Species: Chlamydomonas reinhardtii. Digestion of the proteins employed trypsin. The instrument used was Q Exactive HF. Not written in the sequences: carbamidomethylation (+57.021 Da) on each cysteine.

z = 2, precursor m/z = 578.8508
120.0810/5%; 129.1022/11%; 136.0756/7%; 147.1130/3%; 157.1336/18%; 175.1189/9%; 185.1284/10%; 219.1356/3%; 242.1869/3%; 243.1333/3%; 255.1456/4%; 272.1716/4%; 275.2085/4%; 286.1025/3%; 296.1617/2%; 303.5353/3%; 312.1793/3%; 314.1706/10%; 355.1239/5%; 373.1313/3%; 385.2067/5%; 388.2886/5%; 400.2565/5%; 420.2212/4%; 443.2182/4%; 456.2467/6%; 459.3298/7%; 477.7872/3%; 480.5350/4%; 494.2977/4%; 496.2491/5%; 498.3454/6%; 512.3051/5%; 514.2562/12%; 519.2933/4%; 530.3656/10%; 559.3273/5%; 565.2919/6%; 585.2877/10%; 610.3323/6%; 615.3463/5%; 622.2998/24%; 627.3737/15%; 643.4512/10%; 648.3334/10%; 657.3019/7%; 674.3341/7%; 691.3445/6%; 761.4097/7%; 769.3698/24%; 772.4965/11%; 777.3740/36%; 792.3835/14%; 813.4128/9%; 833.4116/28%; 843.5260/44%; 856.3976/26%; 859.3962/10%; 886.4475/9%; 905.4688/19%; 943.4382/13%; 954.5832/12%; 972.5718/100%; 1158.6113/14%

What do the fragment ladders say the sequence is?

With m/z 578.8508 and charge 2+, the precursor has a neutral mass of 1155.687 Da.

With water plus a proton (19.018) as the starting point, the y ladder from the C-terminus reads:
y1 147.1130: +128.0952 = K
y2 275.2085: +128.0955 = K
y3 388.2886: +113.0801 = L/I
y4 459.3298: +71.0412 = A
y5 530.3656: +71.0358 = A
y6 643.4512: +113.0856 = L/I
y7 772.4965: +129.0453 = E
y8 843.5260: +71.0295 = A
y9 972.5718: +129.0458 = E
Remainder from the last y ion to MH+: 184.12 = a gap that may be A + L/I (this step gives no order)

Reading from the N-terminal end, the b series starts at a proton (1.007):
b2 185.1284: +184.1211 = a gap that may be A + L/I (this step gives no order)
b3 314.1706: +129.0422 = E
b4 385.2067: +71.0361 = A
b5 514.2562: +129.0495 = E

The steps fix [gap 184.1211]EAELAALKK, where a mass stands for residues that they leave open. Any L could be I.

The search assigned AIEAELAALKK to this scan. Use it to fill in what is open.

184.1211 Da is AI, whose residues add up to 184.121.
The whole peptide comes to 1155.686 Da, against 1155.687 measured.

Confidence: 99%
Assigned peaks: y1-H2O 129.10 | y1 147.11 | a2 157.13 | b2 185.13 | y2 275.21 | b3-H2O 296.16 | b3 314.17 | b4 385.21 | y3 388.29 | y4 459.33 | y9-H2O^2 477.79 | b5 514.26 | y5 530.37 | y6 643.45 | y7 772.50 | y8 843.53 | y9 972.57